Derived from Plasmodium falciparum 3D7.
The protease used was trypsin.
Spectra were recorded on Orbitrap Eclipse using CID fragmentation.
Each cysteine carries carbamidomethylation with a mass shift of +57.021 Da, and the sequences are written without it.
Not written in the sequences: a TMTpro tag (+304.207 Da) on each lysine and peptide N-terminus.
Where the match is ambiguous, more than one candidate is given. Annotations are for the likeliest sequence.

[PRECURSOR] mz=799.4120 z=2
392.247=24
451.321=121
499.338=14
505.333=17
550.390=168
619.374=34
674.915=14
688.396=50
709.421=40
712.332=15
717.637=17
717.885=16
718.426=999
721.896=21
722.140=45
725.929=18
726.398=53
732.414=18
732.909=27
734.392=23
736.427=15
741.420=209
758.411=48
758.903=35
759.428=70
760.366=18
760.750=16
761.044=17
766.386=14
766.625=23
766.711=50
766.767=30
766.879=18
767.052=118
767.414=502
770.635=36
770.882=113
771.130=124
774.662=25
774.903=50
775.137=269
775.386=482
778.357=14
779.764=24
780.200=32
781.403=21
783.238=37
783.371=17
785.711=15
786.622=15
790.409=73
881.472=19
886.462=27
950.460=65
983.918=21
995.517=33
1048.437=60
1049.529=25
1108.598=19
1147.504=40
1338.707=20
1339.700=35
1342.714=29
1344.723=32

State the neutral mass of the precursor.
1596.809 Da, the result of (m/z minus 1.00728) times 2.

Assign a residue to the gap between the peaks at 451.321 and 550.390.
Gap: 99.069 | Match: valine (V) | Residue mass: 99.068

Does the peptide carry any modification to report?
Yes. Present: phosphorylation on S4 and oxidation on M5.

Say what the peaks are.
392.247 b1
451.321 y1
505.333 b2
550.390 y2
619.374 b3
688.396 b4-H3PO4
767.414 p-CH4SO++
790.409 p-H2O++
881.472 y5-H3PO4
950.460 b6-H3PO4
995.517 y6-H3PO4
1048.437 b6
1049.529 b7-H3PO4
1108.598 y7-H3PO4
1147.504 b7

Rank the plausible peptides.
{"SINS[+79.9663]M[+15.9949]DVK": "very strong"}